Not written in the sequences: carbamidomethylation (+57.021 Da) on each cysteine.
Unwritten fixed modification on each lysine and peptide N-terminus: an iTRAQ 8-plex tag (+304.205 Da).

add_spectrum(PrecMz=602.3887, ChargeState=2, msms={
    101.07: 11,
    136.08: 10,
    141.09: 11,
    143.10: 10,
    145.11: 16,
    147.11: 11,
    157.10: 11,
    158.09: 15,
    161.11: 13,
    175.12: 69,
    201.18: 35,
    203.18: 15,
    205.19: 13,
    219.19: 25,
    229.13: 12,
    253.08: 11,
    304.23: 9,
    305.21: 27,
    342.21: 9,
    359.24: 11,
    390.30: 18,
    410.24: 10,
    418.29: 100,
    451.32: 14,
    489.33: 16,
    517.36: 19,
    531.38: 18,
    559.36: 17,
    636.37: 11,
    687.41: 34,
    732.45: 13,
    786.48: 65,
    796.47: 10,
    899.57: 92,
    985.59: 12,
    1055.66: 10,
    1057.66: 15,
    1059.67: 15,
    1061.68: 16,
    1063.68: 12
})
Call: IVQSLLAR, probability 0.99
Formula: C47[13C]7H98N15[15N]O14; Theoretical neutral mass: 1202.7654 Da; Mass error: -2.1 ppm; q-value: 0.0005; Source protein: Uncharacterized protein (PTTT1_LOCUS11186, A0A8J9S2D3); Taxon: Phaeodactylum tricornutum; Neutral mass: 1202.763 Da; Order taken from the database: L6-A7
Assignments: 418.29: b1+, 175.12: y1+, 786.48: y7+, 687.41: y6+, 517.36: b2+, 390.30: a1+, 559.36: y5+, 158.09: y1-NH3+, 732.45: b4+, 229.13: y2-NH3+, 359.24: y3+, 101.07: Q immonium, 342.21: y3-NH3+

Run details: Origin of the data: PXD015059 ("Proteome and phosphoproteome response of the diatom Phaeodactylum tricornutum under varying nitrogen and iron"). The sample is from Phaeodactylum tricornutum. The protease here was trypsin. Note that the instrument was LTQ Orbitrap Velos.